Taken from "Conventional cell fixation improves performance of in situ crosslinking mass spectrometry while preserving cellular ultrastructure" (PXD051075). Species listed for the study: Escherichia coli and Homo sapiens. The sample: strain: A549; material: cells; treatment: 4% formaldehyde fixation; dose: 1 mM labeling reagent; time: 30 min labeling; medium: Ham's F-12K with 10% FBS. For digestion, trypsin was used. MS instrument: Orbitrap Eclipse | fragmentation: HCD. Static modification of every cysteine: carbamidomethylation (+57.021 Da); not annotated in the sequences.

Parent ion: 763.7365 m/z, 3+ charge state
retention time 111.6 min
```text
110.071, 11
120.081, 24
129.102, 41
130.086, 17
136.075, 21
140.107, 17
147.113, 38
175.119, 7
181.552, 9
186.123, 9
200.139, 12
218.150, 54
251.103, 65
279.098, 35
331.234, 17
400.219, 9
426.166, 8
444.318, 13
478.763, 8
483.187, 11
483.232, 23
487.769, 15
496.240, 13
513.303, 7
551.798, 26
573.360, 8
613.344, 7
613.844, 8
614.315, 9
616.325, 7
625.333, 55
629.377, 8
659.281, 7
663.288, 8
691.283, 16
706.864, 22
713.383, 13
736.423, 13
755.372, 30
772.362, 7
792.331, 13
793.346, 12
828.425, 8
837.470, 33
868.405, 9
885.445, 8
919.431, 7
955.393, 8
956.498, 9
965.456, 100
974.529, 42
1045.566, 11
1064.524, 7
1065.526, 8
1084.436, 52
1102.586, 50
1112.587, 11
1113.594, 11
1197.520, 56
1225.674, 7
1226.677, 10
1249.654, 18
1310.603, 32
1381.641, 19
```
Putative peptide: GKEDALVTK(prop)NLVPGESVYGEK
Assignment confidence: 40%
Other candidates: n/a
Neutral mass: 2288.188 Da
Assignments: y1-H2O = 129.10; y1-NH3 = 130.09; Y immonium = 136.08; y1 = 147.11; b2 = 186.12; internal TK(prop)N = 400.22; y9++ = 483.23; y4 = 496.24; internal TK(prop)NL = 513.30; b11++ = 613.34; b11++ isotope = 613.84; b6 = 614.32; b7 = 713.38; y8 = 868.41; y9 = 965.46; y10 = 1064.52; y10 isotope = 1065.53; b10 = 1112.59; b10 isotope = 1113.59; b11 = 1225.67; b11 isotope = 1226.68